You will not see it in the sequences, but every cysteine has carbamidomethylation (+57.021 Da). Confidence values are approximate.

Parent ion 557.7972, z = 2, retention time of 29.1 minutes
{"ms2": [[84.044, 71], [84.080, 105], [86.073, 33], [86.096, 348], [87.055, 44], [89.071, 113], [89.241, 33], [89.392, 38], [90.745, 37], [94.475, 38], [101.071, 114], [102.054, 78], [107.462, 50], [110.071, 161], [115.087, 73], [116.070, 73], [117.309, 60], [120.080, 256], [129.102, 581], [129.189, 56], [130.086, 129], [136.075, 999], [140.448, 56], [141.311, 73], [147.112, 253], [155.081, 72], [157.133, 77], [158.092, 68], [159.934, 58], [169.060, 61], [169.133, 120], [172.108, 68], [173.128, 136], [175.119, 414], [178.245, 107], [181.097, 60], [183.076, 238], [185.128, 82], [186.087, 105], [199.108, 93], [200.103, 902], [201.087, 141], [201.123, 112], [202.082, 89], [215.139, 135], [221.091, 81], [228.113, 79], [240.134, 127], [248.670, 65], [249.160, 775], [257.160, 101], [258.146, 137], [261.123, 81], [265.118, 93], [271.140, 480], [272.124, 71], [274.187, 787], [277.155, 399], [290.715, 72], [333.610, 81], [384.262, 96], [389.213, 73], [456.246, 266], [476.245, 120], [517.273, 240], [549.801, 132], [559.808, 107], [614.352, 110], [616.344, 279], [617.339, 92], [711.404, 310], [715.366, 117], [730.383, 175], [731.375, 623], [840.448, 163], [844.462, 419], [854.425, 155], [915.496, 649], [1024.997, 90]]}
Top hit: AQAIN[Deamidated]VGADVR
Posterior probability: 0.98
Chemical formula: C46H79N15O17
Calculated mass: 1113.5778 Da
Error: +1.8 ppm
Intensity explained: 41%
Bond coverage: 8 of 10
Stretches of unproven order: A1-Q2, G7-A8
Identified fragments: 84.044 is imm Q-NH3, 86.096 is imm L/I, 101.071 is imm Q, 158.092 is y1-NH3, 172.108 is a2, 175.119 is y1, 183.076 is b2-NH3, 200.103 is b2, 257.160 is y2-NH3, 271.140 is b3, 272.124 is N[Deamidated]VG internal, 274.187 is y2, 389.213 is y3, 517.273 is y5, 616.344 is y6, 731.375 is y7, 844.462 is y8, 915.496 is y9

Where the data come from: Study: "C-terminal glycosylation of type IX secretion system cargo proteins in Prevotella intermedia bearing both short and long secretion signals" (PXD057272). Derived from Prevotella intermedia ATCC 25611 = DSM 20706. Sample details: strain: ATCC 25611; medium: brain-heart infusion and tryptic soy broth with hemin, vitamin K and cysteine; time: 24 h growth. enzyme=trypsin. Instrument used: Orbitrap Fusion Lumos.